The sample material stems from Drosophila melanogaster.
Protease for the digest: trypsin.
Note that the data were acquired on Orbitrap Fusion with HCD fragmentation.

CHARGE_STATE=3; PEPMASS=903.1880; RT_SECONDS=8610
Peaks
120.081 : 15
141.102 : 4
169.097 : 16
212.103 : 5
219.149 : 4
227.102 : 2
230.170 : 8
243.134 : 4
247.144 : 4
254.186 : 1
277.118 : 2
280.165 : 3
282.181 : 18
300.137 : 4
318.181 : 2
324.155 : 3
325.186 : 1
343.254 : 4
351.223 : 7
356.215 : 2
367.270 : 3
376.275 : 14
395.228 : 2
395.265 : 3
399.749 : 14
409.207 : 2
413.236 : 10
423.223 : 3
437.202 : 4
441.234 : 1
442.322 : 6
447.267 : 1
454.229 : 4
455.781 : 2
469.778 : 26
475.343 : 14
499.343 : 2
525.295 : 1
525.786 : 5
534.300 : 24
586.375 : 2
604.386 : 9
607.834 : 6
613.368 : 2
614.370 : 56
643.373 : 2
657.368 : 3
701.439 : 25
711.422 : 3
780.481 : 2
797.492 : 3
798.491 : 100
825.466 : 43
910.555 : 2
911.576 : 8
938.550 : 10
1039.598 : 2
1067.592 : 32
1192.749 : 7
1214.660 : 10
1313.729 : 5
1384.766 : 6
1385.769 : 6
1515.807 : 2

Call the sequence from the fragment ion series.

The precursor, m/z 903.1880 with charge state 3+, has neutral mass 2706.542 Da.

y ions: C-terminus first, starting mass water plus a proton (19.018):
y1 376.275: +357.257 = K(+229.16)
y2 475.343: +99.068 = V
y3 604.386: +129.043 = E
y4 701.439: +97.053 = P
y5 798.491: +97.052 = P
y6 911.576: +113.085 = L/I
y? 1192.749: +281.173 = unidentified residues
Step from the last y ion to MH+: 1514.80 = unidentified residues

b series from the N-terminal end, starting value H+ (1.007):
b1 343.254: +342.247 = L/I with the terminal +229.16
b2 442.322: +99.068 = V
b3 499.343: +57.021 = G
b4 614.370: +115.027 = D
b5 711.422: +97.052 = P
b6 825.466: +114.044 = N
b7 938.550: +113.084 = L/I
b8 1067.592: +129.042 = E
b9 1214.660: +147.068 = F
b10 1313.729: +99.069 = V
b11 1384.766: +71.037 = A
b12 1515.807: +131.041 = M

These steps get as far as [+229.1629]-LVGDPNLEFVAM<281.173>LPPEVK[+229.1629], leaving the gaps open. L stands for leucine or isoleucine, which have the same mass.

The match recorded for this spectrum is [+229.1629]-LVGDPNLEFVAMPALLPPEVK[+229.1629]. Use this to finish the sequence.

PAL weighs 281.174, for the gap of 281.173.
The peptide's calculated mass is 2706.544 Da.

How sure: almost certain, 99%
Fragment ions: y5 798.491, b4 614.370, b6 825.466, b8 1067.592, y4 701.439, int(PAL) 282.181, int(PA) 169.097, Imm-F 120.081, y1 376.275, y2 475.343, y5^2 399.749, b7 938.550, b9 1214.660, y3 604.386, intact tag 230.170, y6 911.576, y4^2 351.223, y9 1192.749, b11 isotope 1385.769, b11 1384.766, b2 442.322, b10 1313.729, int(PN) 212.103, int(PA-28) 141.102, int(FV) 247.144, b1 343.254, int(LE) 243.134, int(AMP) 300.137, int(PNLE) 454.229, int(FV-28) 219.149, int(PPE) 324.155, b5 711.422, int(PPEV) 423.223, int(PALL) 395.265, a7 910.555, b3 499.343, b12 1515.807, int(PE) 227.102, y3-18 586.375, int(FVA) 318.181, int(EF) 277.118, y5-18 780.481, a8 1039.598, int(PNL) 325.186